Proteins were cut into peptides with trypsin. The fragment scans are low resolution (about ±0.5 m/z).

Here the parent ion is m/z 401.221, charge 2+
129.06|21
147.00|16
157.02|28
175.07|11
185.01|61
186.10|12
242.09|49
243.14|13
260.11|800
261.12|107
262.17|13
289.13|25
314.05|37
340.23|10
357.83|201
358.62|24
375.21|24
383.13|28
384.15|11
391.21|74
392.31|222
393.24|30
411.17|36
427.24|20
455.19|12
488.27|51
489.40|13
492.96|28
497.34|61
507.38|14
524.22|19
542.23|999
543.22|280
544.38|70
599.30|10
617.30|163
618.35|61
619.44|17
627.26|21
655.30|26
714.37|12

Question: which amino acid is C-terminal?
That is lysine (K).

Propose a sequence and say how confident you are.
SPELDIK, 99%

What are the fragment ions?
129.06 [y1-18] | 157.02 [a2] | 185.01 [b2] | 242.09 [y2-18] | 260.11 [y2] | 314.05 [b3] | 357.83 [y6(2+)] | 375.21 [y3] | 392.31 [precursor-18(2+)] | 427.24 [b4] | 488.27 [y4] | 489.40 [y4 13C] | 524.22 [b5-18] | 542.23 [b5] | 543.22 [b5 13C] | 617.30 [y5] | 618.35 [y5 13C] | 627.26 [a6] | 655.30 [b6]

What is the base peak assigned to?
For m/z 542.23, the assignment is b5: the first 5 residues (SPELD), charge 1+.

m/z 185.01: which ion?
The peak at m/z 185.01 comes from b2, that is, the first 2 residues (SP), charge 1+.